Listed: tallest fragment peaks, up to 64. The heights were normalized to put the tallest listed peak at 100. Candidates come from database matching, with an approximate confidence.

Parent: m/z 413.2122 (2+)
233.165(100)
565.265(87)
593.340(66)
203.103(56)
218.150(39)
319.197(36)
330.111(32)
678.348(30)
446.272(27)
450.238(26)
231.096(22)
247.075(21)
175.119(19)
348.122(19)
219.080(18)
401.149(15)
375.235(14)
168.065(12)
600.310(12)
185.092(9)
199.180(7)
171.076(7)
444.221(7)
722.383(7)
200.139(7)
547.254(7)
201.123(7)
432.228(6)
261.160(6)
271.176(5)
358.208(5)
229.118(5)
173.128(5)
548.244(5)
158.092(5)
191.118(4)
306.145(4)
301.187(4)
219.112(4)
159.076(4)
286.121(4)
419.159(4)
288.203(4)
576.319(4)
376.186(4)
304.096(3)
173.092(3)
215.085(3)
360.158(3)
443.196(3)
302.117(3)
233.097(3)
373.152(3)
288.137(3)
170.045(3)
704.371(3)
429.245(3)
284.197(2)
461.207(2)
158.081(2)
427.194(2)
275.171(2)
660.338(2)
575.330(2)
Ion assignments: internal TA = 173.092, y2-H2O = 200.139, y2-NH3 = 201.123, internal MT-H2O = 215.085, y2 = 218.150, internal DM-CO = 219.080, internal ID = 229.118, internal MT = 233.097, a2 = 233.165, internal DM = 247.075, b2 = 261.160, y3-H2O = 301.187, y3 = 319.197, internal DMT-H2O = 330.111, internal DMT = 348.122, internal IDM = 360.158, b3 = 376.186, internal DMTA = 419.159, y4-H2O = 432.228, y4 = 450.238, internal IDMT = 461.207, y5-H2O = 547.254, y5-NH3 = 548.244, y5 = 565.265, y6-H2O = 660.338, y6 = 678.348
Leading candidate: FIDMTAK, probability 0.99
Monoisotopic mass: 824.4102 Da
Error: -0.5 ppm
Cleavages seen: 5 of 6
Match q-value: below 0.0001
Protein: Ribulose-phosphate 3-epimerase (rpe, Q5LVC3)
Residues whose order the peaks leave open: A6-K7
Probably mixed in: TEFASLR [z=2] - y1 = 175.119, b2 = 231.096, y2 = 288.203, y3 = 375.235, y4 = 446.272, y5 = 593.340, y6 = 722.383

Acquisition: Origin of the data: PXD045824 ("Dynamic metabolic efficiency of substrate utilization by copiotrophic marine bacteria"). The study's record names Alteromonas macleodii and Ruegeria pomeroyi DSS-3. The sample was digested using trypsin. Spectra were acquired on Orbitrap Fusion.